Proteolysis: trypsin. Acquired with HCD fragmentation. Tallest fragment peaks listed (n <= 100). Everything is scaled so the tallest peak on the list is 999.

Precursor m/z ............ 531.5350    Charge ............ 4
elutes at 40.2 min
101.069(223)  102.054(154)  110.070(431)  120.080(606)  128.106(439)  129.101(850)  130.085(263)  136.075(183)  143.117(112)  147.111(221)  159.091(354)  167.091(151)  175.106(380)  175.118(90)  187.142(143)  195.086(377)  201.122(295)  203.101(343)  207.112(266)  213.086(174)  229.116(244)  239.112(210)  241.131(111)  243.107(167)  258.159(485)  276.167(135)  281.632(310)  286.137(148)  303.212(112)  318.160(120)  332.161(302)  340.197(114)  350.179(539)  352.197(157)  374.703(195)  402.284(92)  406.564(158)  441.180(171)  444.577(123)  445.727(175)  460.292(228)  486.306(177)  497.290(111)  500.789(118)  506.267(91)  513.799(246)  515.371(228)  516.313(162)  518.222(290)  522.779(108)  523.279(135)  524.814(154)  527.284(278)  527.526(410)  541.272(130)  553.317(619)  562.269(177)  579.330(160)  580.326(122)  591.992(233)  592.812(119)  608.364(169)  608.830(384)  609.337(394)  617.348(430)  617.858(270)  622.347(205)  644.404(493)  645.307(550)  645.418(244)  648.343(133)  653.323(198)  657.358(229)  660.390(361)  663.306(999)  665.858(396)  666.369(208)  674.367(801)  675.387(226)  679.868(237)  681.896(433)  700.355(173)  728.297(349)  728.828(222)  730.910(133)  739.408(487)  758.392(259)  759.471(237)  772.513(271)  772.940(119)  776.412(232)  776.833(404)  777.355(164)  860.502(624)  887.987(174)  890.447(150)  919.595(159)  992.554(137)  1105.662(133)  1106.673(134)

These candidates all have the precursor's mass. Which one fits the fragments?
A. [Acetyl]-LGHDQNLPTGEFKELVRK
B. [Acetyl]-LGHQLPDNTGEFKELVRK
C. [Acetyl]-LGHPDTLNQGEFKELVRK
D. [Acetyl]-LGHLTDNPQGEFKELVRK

Best fit: C
Matching the b and y ions to the spectrum gives 11 for A, 11 for B, 20 for C and 14 for D.

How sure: firm, 99%
Annotation: {"147.111": "y1", "303.212": "y2", "402.284": "y3", "515.371": "y4", "644.404": "y5", "772.513": "y6", "460.292": "y7 2+", "524.814": "y8 2+", "553.317": "y9 2+", "617.348": "y10 2+", "674.367": "y11 2+", "730.910": "y12 2+", "591.992": "y15 3+", "350.179": "b3", "562.269": "b5", "281.632": "b5 2+", "663.306": "b6", "332.161": "b6 2+", "890.447": "b8", "445.727": "b8 2+", "129.101": "y1-H2O", "130.085": "y1-NH3", "608.830": "y10-NH3 2+", "665.858": "y11-NH3 2+", "772.940": "y13-NH3 2+", "645.307": "b6-H2O", "758.392": "b7-H2O", "128.106": "a1", "527.284": "prec-NH3 4+", "101.069": "immonium Q", "102.054": "immonium E", "110.070": "immonium H", "120.080": "immonium F", "609.337": "y10-NH3 2+ 13C"}